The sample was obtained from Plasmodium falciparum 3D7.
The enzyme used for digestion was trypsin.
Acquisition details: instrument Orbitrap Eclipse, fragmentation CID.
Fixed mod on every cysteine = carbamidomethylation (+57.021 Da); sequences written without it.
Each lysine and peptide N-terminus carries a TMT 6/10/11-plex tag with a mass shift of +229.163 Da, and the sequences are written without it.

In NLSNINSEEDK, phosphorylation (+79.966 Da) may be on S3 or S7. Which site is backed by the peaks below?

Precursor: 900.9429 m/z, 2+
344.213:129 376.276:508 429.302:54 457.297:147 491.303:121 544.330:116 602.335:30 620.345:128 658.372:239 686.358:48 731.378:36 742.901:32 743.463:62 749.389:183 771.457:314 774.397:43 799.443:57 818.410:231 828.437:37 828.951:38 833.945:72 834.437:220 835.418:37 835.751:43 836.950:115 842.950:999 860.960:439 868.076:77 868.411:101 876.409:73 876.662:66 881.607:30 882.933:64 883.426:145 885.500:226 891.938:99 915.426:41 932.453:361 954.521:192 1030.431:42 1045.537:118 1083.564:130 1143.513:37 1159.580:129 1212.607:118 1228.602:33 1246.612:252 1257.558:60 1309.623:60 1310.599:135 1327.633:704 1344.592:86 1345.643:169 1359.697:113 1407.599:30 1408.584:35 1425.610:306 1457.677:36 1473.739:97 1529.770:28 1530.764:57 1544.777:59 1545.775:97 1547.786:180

Site: S7. Peptide: NLSNINS[Phospho]EEDK. Placement on S7 fits b4 at 658.372, b5 at 771.457 and b6 at 885.500; placement on S3 does not.

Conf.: 99%
Fragment matches:
376.276  y1
491.303  y2
620.345  y3
749.389  y4
1030.431  y6
1143.513  y7
1257.558  y8
1344.592  y9
1457.677  y10
344.213  b1
457.297  b2
544.330  b3
658.372  b4
771.457  b5
885.500  b6
1425.610  b10
602.335  y3-H2O
731.378  y4-H2O
818.410  y5-H3PO4
932.453  y6-H3PO4
1045.537  y7-H3PO4
1159.580  y8-H3PO4
1246.612  y9-H3PO4
1359.697  y10-H3PO4
954.521  b7-H3PO4
1083.564  b8-H3PO4
1212.607  b9-H3PO4
1327.633  b10-H3PO4
1407.599  b10-H2O
1408.584  b10-NH3
429.302  a2
743.463  a5
891.938  prec-H2O 2+